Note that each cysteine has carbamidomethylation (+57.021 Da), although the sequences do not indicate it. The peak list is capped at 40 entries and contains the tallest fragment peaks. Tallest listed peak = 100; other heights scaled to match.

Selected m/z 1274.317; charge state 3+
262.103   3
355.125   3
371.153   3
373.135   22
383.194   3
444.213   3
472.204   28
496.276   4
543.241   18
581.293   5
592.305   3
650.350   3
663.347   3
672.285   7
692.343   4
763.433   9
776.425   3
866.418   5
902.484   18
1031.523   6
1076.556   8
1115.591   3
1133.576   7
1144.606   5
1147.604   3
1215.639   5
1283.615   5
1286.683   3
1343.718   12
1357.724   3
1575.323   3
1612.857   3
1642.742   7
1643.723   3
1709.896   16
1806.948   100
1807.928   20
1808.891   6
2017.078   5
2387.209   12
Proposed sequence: [Acetyl]-SDQVAEPVAPVADLPSGEPIPPPSAAAALEPITSIDEK (probable, 90%)
Modifications: acetylation on the N-terminus
Formula: C169H270N40O60
Bond coverage: 16 of 37
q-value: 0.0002
Source protein: Uncharacterized protein (SMACR_00091, A0A8S8ZTL8)
Protein positions: 2-39
Organism: Sordaria macrospora
Residues the ladder does not order: S1-Q3, P7-L14, P15-E18, P19-I20, P23-A25, P31-I32, T33-K38
Peak annotations: {"692.34": "y6+", "902.48": "y8+ +PI", "1031.52": "y9+ +E", "1144.61": "y10+ +L", "1215.64": "y11+ +A", "1286.68": "y12+ +A", "1357.72": "y13+ +A", "1612.86": "y16+ +PSA", "1709.90": "y17+ +P", "1806.95": "y18+ +P", "2017.08": "y20+ +PI", "2387.21": "y24+", "1575.32": "y32++", "373.14": "b3+ +[Acetyl]-SDQ", "472.20": "b4+ +V", "543.24": "b5+ +A", "672.29": "b6+ +E", "355.13": "b3-H2O+", "383.19": "internal-PVAD", "496.28": "internal-PVADL", "581.29": "internal-PSGEPI"}

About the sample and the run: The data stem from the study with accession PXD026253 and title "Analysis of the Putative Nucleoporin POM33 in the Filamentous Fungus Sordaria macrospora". The sample was prepared from Sordaria macrospora. Sample conditions: material: mycelium; medium: biomalt maize medium (BMM), liquid; time: 3 days growth; extract: anti-TagRFP-T pulldown, in-gel tryptic digest. Enzymatic digestion was performed using trypsin. Measurements were performed with Q Exactive HF as the instrument. The peak lists were processed by MaxQuant, which moves fragments of known charge to their 1+ m/z.